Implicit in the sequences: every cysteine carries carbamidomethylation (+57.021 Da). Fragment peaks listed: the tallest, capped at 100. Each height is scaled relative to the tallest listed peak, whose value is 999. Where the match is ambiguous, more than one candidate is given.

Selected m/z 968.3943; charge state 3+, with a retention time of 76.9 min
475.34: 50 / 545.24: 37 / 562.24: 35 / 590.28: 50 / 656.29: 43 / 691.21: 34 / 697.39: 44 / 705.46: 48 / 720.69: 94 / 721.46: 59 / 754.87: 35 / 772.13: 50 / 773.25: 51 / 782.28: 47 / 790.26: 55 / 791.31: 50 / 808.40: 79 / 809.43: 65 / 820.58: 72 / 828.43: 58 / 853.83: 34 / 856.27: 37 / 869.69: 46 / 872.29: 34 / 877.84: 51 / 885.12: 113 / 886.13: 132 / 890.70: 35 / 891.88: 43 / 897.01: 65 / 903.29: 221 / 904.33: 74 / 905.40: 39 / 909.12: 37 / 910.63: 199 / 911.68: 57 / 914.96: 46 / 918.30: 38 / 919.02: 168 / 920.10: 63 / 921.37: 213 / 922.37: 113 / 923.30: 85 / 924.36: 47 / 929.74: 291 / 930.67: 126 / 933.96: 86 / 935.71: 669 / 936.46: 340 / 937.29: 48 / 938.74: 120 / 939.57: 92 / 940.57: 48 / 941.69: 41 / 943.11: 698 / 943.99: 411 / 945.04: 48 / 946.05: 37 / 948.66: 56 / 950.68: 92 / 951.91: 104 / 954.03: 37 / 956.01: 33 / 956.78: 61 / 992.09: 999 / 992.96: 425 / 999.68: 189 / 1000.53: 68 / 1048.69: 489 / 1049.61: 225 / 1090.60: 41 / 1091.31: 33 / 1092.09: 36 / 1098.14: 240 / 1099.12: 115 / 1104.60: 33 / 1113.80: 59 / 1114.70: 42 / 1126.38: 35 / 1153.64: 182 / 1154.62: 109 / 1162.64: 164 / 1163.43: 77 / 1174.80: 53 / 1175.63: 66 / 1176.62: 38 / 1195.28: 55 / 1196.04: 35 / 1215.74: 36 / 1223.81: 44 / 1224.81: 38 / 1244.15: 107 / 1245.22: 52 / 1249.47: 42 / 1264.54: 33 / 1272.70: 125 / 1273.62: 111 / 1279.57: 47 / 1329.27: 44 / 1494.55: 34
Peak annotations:
562.24	b6-H2O
590.28	y5
754.87	y13^2+
808.40	b8
828.43	y14^2+
856.27	y7
886.13	y15^2+
903.29	b9-H2O
904.33	b9-H2O M+1
910.63	b17^2+ or y24^3+
921.37	b9
922.37	b9 M+1
935.71	p-H3PO4^3+
943.11	y17-H3PO4^2+ or y16^2+
992.09	y17^2+
999.68	y18-H3PO4^2+
1048.69	y18^2+
1098.14	y19^2+
1153.64	y10-H3PO4 or y20-H2O^2+
1162.64	y20^2+
1244.15	y21^2+
1272.70	y22^2+ or b24-H3PO4^2+
Interpretation: SSGQGYEVIPDDFDAAS(ph)LDHEPCASR (confidence 45%) or SSGQGYEVIPDDFDAASLDHEPCAS(ph)R (confidence 45%)
Source protein: Frmpd3 (Frmpd3, A0A3G0YW97); Position in protein: 571-596; Protein's organism: Mus musculus

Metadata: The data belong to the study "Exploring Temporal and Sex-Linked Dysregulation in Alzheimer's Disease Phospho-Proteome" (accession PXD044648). The sample originates from Mus musculus. Conditions of this sample: material: hippocampus; time: 9 months of age; extract: TiO2-enriched phosphopeptides. Proteins were subjected to digestion with trypsin. The measurements used LTQ Orbitrap Elite as the mass spectrometer and CID for fragmentation. Expect fragment mass errors of up to 0.5 m/z.